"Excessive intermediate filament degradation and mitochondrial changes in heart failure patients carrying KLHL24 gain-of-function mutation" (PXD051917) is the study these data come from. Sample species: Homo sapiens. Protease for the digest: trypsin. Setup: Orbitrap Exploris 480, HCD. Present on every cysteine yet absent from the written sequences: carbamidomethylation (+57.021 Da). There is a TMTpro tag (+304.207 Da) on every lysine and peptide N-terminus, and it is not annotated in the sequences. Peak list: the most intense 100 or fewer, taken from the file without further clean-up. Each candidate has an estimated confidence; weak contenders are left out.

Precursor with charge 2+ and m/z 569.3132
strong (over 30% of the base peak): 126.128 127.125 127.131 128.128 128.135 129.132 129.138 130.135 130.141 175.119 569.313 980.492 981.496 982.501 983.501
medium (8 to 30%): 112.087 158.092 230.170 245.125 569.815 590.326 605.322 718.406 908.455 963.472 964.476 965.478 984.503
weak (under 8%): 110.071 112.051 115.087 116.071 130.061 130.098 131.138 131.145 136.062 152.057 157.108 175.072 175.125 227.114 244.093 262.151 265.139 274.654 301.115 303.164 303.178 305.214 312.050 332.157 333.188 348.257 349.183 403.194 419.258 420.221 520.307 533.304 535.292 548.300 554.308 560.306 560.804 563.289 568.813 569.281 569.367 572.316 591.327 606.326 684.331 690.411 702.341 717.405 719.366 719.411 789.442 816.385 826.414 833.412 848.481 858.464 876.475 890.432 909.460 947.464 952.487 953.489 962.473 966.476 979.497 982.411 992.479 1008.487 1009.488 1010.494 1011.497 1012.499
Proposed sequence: NEGLASSR, probability 99%
Mods: only the fixed ones
Molecular formula: C40[13C]7H81N13[15N]2O17
Monoisotopic mass: 1136.6110 Da
Mass error: +0.7 ppm
Share of listed intensity explained: 68%
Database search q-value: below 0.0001
Measured neutral mass: 1136.612 Da
Residues the ladder does not order: none
Peak labels: y1 175.119; y2 262.151; y3 349.183; y4 420.221; y5 533.304; y6 590.326; y7 719.366; b1 419.258; b2 548.300; b3 605.322; b4 718.406; b5 789.442; b6 876.475; y1-18 157.108; y1-17 158.092; y2-17 245.125; y3-17 332.157; y4-17 403.194; y6-18 572.316; y7-17 702.341; b6-18 858.464; a2 520.307; a4 690.411; a6 848.481; parent-18^2 560.306; parent^2 569.313; R-17 immonium 112.087; cleaved tag 305.214; reporter ion 126.128; reporter ion 127.125; reporter ion 127.131; reporter ion 128.128; reporter ion 128.135; reporter ion 129.132; reporter ion 129.138; reporter ion 130.135; reporter ion 130.141; reporter ion 131.138; reporter ion 131.145; parent-18^2 iso1 560.804; parent^2 iso1 569.815; y6 iso1 591.327; b3 iso1 606.326; b4 iso1 719.411